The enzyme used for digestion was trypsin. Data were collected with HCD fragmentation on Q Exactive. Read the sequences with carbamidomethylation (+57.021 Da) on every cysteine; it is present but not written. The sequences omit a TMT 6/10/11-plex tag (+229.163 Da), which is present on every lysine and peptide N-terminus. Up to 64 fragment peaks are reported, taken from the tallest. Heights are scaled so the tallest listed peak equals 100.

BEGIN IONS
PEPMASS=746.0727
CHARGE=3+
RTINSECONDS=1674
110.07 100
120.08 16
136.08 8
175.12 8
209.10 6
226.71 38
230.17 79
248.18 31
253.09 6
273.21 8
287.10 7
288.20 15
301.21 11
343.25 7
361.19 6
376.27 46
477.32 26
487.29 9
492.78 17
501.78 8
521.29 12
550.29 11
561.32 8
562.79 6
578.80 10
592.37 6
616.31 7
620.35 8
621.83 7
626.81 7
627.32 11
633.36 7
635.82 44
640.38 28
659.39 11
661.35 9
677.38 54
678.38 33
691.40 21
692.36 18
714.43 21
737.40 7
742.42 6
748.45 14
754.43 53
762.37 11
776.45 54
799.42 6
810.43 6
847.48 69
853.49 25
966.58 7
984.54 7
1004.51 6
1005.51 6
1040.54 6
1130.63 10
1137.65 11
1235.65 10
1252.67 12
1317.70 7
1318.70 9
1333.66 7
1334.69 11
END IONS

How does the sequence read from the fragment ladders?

Precursor neutral mass is 2235.196 Da (m/z 746.0727, charge state 3+).

Here is the y series, read from the C-terminus and starting from water plus a proton (19.018):
y1 376.27: +357.25 = K(+229.16)
y2 477.32: +101.05 = T
y3 640.38: +163.06 = Y
y4 754.43: +114.05 = N
y5 853.49: +99.06 = V
y6 966.58: +113.09 = L/I
y8 1137.65: +171.07 = a gap that fits G + N (order open)
y9 1252.67: +115.02 = a mass that would fit D
Step from the final y ion to the whole peptide (MH+): 983.53 = a gap, not read here

Reading the b ions from the N-terminus, with a proton (1.007) as the start:
b? 521.29: +520.28 = a gap that fits Q + Y, after taking off the terminal +229.16 (order open)
b? 620.35: +99.06 = V
b? 677.38: +57.03 = G
b? 776.45: +99.07 = V
b? 847.48: +71.03 = A
b? 984.54: +137.06 = H

Result: <520.28>VGVAH<115.02><171.07>LVNYTK, incomplete where a mass is shown. Leu and Ile weigh the same, so both are written L.

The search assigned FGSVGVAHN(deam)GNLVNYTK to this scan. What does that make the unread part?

- (tmt)-FGS: calculated 520.285, observed 520.28
- N(deam): calculated 115.027, observed 115.02
- GN: calculated 171.064, observed 171.07
Its calculated mass is 2235.205 Da, and the precursor gives 2235.196.

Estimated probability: 99%
Fragment ions:
110.07 → imm. H
230.17 → intact tag
847.48 → b7
776.45 → b6
677.38 → b5
754.43 → y4
376.27 → y1
635.82 → b11^2+
678.38 → b5 13C
640.38 → y3
477.32 → y2
853.49 → y5
692.36 → b12^2+
492.78 → b8^2+
120.08 → imm. F
748.45 → a6
1252.67 → y9
521.29 → b3
550.29 → b9^2+
1137.65 → y8
578.80 → b10^2+
1235.65 → y9-NH3
136.08 → imm. Y
620.35 → b4
966.58 → y6
287.10 → internal N(deam)GN
626.81 → b11-H2O^2+
737.40 → y4-NH3
984.54 → b8
253.09 → internal HN(deam)
209.10 → internal AH
592.37 → a4